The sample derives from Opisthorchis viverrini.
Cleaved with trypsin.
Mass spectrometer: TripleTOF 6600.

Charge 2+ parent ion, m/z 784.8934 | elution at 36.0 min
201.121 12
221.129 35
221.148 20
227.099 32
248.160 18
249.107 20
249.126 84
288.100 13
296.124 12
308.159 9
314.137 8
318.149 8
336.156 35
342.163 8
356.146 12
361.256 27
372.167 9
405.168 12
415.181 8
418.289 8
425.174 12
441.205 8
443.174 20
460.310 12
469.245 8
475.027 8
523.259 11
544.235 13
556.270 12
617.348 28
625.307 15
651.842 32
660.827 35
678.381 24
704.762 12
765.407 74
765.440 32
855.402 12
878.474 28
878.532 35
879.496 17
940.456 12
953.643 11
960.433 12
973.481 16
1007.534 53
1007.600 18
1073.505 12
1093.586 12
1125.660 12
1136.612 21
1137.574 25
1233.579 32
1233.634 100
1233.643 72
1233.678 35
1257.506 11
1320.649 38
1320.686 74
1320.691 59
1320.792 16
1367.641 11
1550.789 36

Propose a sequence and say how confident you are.
* TFSPEEISSMVLTK (confidence 0.99)

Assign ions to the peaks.
248.160	y2
460.310	y4
678.381	y6
765.407	y7
1007.534	y9
1233.643	y11
1320.686	y12
660.827	y12²⁺
249.126	b2
336.156	b3
651.842	y12-H2O²⁺
318.149	b3-H2O
544.235	b5-H2O
960.433	b9-H2O
221.129	a2
308.159	a3
356.146	int(PEE)
443.174	int(SPEE)